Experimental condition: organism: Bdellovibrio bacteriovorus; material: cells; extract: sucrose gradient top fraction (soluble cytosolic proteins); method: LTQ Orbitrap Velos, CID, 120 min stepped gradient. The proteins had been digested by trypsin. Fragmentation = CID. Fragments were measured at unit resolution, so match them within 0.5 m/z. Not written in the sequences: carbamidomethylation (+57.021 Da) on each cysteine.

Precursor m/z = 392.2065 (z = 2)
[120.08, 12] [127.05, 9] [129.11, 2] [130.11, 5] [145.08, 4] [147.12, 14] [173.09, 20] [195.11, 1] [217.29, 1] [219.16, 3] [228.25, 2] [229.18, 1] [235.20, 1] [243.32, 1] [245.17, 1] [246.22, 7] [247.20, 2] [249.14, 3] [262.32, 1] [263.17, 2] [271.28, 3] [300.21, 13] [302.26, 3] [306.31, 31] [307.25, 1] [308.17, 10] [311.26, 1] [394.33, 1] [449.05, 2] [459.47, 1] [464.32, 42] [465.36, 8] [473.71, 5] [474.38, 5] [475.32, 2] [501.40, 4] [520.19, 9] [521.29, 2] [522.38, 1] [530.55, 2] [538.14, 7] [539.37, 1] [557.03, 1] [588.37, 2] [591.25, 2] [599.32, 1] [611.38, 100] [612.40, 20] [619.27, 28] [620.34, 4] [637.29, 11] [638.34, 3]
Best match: GDFAFVK
Conf.: 95%
Theoretical neutral mass: 782.3963 Da
Error: +2.7 ppm
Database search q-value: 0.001
Observed mass: 782.398 Da
Stretches of unproven order: G1-D2, A4-F5
Annotated peaks:
immonium F	120.08
y_1-18	129.11
y_1-17	130.11
a_2	145.08
y_1	147.12
b_2	173.09
y_2	246.22
b_3-18	302.26
y_5(2+)	306.31
y_4	464.32
y_4 isotope	465.36
b_5-18	520.19
b_5-18 isotope	521.29
b_5	538.14
y_5	611.38
y_5 isotope	612.40
b_6-18	619.27
b_6	637.29
b_6 isotope	638.34